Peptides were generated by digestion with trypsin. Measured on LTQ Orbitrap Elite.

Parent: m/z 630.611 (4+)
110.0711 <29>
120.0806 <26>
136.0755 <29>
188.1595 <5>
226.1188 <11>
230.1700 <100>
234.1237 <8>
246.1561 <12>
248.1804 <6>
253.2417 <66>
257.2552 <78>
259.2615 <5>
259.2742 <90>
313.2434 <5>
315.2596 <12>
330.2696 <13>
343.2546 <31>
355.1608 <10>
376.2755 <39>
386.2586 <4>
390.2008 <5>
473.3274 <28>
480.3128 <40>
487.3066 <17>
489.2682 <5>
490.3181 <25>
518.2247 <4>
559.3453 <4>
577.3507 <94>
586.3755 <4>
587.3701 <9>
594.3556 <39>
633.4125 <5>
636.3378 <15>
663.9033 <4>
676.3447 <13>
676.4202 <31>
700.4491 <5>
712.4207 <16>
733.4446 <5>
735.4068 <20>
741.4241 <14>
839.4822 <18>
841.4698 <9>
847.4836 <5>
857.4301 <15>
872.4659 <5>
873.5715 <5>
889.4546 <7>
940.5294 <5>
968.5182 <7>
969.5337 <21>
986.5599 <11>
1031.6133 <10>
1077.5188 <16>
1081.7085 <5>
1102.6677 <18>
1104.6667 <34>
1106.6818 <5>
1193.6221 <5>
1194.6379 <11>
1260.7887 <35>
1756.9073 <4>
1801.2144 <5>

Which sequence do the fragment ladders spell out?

The precursor, m/z 630.611 with charge state 4+, has neutral mass 2518.415 Da.

y ladder from the C-terminus, baseline water + proton = 19.018:
y1 376.2755: +357.2577 = K(+229.16)
y2 490.3181: +114.0426 = N
y3 577.3507: +87.0326 = S
y4 676.4202: +99.0695 = V
y5 839.4822: +163.0620 = Y
y6 968.5182: +129.0360 = E
The gap from the last y ion to the whole peptide (MH+) is 1550.90, which corresponds to residues left unassigned

From the N-terminus, the b series, with one proton (1.007) as its origin:
b1 343.2546: +342.2473 = L/I with the terminal +229.16
b2 480.3128: +137.0582 = H
b3 594.3556: +114.0428 = N
b4 741.4241: +147.0685 = F
b6 969.5337: +228.1096 = a gap (could be D + L/I, or E + V, or M + P, in either order)

Across the two ladders, b 969.5337 to the complement of y 968.5182: 582.38 = residues left unassigned

Result: (tmt)-LHNF(228.1096 Da)(582.38 Da)EYVSNK(tmt), incomplete where a mass is shown. Each L may be isoleucine.

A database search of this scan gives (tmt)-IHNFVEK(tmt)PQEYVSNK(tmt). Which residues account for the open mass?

VE accounts for the 228.1096 gap (calc. 228.111).
K(tmt)PQ accounts for the 582.38 gap (calc. 582.369).
The whole peptide comes to 2518.415 Da, against 2518.415 measured.

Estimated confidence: 0.99
Annotated peaks: intact tag (230.1700), y3 (577.3507), b2 (480.3128), b3 (594.3556), y1 (376.2755), b1 (343.2546), y4 (676.4202), immonium H (110.0711), immonium Y (136.0755), immonium F (120.0806), y2 (490.3181), b6 (969.5337), y5 (839.4822), b8++ (712.4207), b4 (741.4241), a1 (315.2596), internal-PQE (355.1608), y6 (968.5182), internal-FVEK(tmt) (733.4446), internal-PQEY (518.2247), y3-H2O (559.3453), internal-VEK(tmt) (586.3755), b7++ (663.9033)